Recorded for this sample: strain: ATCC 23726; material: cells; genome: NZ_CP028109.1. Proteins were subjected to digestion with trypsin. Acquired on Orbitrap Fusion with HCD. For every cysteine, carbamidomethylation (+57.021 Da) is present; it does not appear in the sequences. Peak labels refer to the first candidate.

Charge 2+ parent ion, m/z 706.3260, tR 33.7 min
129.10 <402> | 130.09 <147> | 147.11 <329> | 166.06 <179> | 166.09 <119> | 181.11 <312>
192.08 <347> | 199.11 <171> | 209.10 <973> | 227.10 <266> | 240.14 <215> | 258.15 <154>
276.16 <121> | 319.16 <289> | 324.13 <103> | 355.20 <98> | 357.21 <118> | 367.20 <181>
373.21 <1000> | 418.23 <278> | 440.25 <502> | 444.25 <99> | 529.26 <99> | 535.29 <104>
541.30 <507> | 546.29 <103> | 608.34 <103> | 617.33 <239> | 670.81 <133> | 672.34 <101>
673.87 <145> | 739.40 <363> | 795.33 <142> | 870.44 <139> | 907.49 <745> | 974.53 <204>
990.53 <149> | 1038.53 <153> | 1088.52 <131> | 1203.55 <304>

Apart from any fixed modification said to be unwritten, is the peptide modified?
Nope.

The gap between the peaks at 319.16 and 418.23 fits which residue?
The step is 99.07; valine (V) has residue mass 99.07 and matches it.

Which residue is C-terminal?
Lysine, i.e. K.

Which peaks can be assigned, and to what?
y1 +K at 147.11, y3 +GD at 319.16, y4 +V at 418.23, y5 +Q at 546.29, y6 +A at 617.33, y10 at 1088.52, y11 +D at 1203.55, y12^2 +H at 670.81, b2 +AH at 209.10, b3 +D at 324.13, b7 at 795.33, y1-H2O at 129.10, y1-NH3 at 130.09, y5-NH3 at 529.26, a2 at 181.11

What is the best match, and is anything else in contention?
AHDEENVAQVGDK
P(correct): 0.99
Probably co-isolated: KEVM[Oxidation]PAPTPAPEK, 2+, precursor 705.87. Ions: b2 at 258.15, y2 at 276.16, b3 at 357.21, y3 at 373.21, y4 at 444.25, y5 at 541.30, b6 at 672.34, y7 at 739.40, b8 at 870.44, y9 at 907.49, b10 at 1038.53